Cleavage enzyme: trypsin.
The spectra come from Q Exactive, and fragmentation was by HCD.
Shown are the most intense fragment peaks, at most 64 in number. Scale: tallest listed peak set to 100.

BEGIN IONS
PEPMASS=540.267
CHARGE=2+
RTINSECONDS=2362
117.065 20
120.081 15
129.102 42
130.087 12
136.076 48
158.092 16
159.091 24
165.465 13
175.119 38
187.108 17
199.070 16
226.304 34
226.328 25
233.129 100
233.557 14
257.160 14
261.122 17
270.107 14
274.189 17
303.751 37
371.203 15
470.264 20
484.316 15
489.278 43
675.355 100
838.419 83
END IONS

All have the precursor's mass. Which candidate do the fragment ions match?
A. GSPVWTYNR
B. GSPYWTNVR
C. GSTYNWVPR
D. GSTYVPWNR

Choose B, GSPYWTNVR. Matched ions (b and y): 2 for A, 5 for B, 1 for C and 1 for D.

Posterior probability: 99%
Assigned peaks: 117.065 [a2], 136.076 [Y immonium], 158.092 [y1-NH3], 159.091 [W immonium], 175.119 [y1], 233.129 [int(PY-CO)], 257.160 [y2-NH3], 261.122 [int(PY)], 274.189 [y2], 371.203 [y3-NH3], 489.278 [y4], 675.355 [y5], 838.419 [y6]